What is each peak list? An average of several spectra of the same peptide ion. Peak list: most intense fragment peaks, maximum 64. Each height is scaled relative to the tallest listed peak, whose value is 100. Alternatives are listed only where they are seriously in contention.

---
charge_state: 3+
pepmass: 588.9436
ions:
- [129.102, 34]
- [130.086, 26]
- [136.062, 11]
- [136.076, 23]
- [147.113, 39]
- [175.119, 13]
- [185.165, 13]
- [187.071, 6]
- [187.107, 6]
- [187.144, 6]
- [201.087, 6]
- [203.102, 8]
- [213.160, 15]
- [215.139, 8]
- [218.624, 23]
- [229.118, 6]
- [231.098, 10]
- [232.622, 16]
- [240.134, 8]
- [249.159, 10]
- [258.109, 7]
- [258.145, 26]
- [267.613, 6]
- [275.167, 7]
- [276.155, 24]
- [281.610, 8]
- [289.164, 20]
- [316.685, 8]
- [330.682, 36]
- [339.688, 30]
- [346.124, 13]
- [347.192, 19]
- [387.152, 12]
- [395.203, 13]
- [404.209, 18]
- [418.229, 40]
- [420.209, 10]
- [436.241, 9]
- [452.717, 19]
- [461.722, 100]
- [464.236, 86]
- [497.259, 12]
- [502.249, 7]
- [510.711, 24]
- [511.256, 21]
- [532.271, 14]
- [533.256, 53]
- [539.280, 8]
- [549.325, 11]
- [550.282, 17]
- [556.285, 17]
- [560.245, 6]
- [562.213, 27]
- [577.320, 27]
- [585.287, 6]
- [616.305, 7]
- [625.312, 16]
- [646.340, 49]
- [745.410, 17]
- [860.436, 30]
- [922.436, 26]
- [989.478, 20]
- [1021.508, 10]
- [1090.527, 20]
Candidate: S[+79.9663]RTHLTEDVIN[+0.9840]AAEK [0.65]; or SRT[+79.9663]HLTEDVIN[+0.9840]AAEK [0.35]
The fragments leave the site open.
Peaks accounted for (first sequence): y1 = 147.113, y2 = 276.155, y3 = 347.192, y4 = 418.229, y5 = 533.256, y6 = 646.340, y7 = 745.410, y8 = 860.436, y9 = 989.478, y10 = 1090.527, b4 = 562.213, b4 2+ = 281.610, b8 2+ = 510.711, b9 2+ = 560.245, y1-H2O = 129.102, y1-NH3 = 130.086, y2-H2O = 258.145, b4-H3PO4 = 464.236, b4-H3PO4 2+ = 232.622, b5-H3PO4 = 577.320, b5-H3PO4 2+ = 289.164, b6-H3PO4 2+ = 339.688, b7-H3PO4 2+ = 404.209, b8-H3PO4 = 922.436, b8-H3PO4 2+ = 461.722, b9-H3PO4 = 1021.508, b9-H3PO4 2+ = 511.256, b11-H3PO4 2+ = 625.312, precursor-H3PO4 3+ = 556.285, VI-CO internal = 185.165, N[+0.9840]A internal = 187.071, LT-CO internal = 187.144, AE internal = 201.087, TE-CO internal = 203.102, VI internal = 213.160, LT internal = 215.139, IN[+0.9840] internal = 229.118, TE internal = 231.098, N[+0.9840]AA internal = 258.109, TED internal = 346.124, N[+0.9840]AAE internal = 387.152

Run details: Taxonomy: Escherichia coli. Method used for fragmentation: HCD.